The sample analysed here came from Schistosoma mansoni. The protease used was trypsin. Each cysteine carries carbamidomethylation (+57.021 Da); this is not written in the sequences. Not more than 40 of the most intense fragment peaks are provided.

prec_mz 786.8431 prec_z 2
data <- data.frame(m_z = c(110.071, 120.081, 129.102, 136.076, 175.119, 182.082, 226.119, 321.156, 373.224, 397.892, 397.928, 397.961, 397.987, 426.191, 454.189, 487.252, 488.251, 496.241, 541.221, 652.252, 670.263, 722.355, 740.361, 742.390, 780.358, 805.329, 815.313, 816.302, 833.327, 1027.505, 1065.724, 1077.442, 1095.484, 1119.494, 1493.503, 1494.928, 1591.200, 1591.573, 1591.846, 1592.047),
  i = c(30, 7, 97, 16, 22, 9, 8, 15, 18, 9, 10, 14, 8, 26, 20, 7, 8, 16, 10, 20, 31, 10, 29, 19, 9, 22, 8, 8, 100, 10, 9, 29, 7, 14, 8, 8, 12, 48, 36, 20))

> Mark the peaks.
110.071 immonium H; 120.081 immonium F; 136.076 immonium Y; 182.082 y_1; 373.224 internal PFK; 426.191 a_4; 454.189 b_4; 488.251 internal PFKD; 496.241 y_4; 541.221 b_5; 652.252 b_6-H2O; 670.263 b_6; 722.355 y_6-H2O; 740.361 y_6; 805.329 a_7; 815.313 b_7-H2O; 816.302 b_7-NH3; 833.327 b_7; 1077.442 b_9; 1119.494 y_9

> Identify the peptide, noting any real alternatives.
MANHSEYPFKDAY - 0.99